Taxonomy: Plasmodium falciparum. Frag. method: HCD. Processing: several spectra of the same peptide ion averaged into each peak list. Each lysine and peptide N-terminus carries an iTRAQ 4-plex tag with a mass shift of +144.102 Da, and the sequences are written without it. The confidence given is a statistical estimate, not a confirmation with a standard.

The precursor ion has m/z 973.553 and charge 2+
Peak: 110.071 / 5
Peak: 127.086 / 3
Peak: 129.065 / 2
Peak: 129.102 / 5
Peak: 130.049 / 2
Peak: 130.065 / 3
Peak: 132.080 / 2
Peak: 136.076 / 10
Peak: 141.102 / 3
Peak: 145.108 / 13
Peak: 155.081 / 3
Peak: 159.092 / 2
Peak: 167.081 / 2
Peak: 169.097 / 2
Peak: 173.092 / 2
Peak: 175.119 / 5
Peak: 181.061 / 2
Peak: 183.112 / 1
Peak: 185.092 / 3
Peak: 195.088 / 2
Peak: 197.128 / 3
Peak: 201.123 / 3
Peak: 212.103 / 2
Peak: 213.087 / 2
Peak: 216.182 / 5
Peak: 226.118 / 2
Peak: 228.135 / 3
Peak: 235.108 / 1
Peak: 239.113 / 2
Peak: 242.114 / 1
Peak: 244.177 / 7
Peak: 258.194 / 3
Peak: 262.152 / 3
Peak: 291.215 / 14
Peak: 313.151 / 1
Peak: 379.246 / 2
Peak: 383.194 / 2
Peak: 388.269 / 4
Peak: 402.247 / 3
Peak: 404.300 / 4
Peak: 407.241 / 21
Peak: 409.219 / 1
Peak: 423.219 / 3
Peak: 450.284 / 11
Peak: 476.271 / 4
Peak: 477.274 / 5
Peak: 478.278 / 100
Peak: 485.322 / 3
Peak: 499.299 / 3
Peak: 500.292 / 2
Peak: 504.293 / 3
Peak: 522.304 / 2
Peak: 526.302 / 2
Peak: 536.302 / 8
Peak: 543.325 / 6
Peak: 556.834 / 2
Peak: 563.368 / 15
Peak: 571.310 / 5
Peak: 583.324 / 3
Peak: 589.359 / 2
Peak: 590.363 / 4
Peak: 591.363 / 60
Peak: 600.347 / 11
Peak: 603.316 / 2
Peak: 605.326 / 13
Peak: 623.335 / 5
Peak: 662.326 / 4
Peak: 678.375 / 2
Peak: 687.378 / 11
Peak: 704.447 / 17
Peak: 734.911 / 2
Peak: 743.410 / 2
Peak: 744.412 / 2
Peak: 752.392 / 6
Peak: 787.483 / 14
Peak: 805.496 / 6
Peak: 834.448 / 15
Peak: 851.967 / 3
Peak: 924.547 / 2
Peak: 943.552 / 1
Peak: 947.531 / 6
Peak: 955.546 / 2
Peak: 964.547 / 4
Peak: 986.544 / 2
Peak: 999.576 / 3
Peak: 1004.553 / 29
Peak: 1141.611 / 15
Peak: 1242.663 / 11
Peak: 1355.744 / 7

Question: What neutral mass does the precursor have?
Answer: By the relation M = (m/z − 1.00728) × 2, M is 1945.091 Da.

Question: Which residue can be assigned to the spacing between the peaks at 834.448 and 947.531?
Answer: Measured gap 113.083 versus residue mass 113.084: a match to leucine or isoleucine (L/I).

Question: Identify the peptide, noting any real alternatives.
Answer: VYAILTHGIFSGPAISR
Confidence: 99%

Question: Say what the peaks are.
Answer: {"imm(H)": 110.071, "internal GP-CO": 127.086, "imm(Y)": 136.076, "internal PA-CO": 141.102, "whole tag": 145.108, "internal GP": 155.081, "internal PA": 169.097, "y1": 175.119, "internal IS-H2O": 183.112, "internal HG": 195.088, "internal IS": 201.123, "a1": 216.182, "internal GPA": 226.118, "internal YA": 235.108, "internal TH": 239.113, "internal SGP": 242.114, "b1": 244.177, "y2": 262.152, "internal SGPA": 313.151, "a2": 379.246, "b2": 407.241, "internal LTHG": 409.219, "a3": 450.284, "b3": 478.278, "b8^2+": 500.292, "y5-NH3": 526.302, "y5": 543.325, "b9^2+": 556.834, "a4": 563.368, "y11^2+": 571.310, "y6-NH3": 583.324, "b4": 591.363, "y6": 600.347, "y13^2+": 678.375, "y7": 687.378, "b5": 704.447, "y14^2+": 734.911, "b6-H2O": 787.483, "b6": 805.496, "y8": 834.448, "y16^2+": 851.967, "b7-H2O": 924.547, "y9": 947.531, "p-H2O^2+": 964.547, "y10-H2O": 986.544, "b8": 999.576, "y10": 1004.553, "y11": 1141.611, "y12": 1242.663, "y13": 1355.744}

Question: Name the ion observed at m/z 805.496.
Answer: The annotation at m/z 805.496 is b6, which stands for the first 6 residues (VYAILT), charge 1+.

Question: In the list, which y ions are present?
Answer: y1, y2, y5, y6, y7, y8, y9, y10, y11, y12, y13, y14 and y16.

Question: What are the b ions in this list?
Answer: b1, b2, b3, b4, b5, b6, b8 and b9.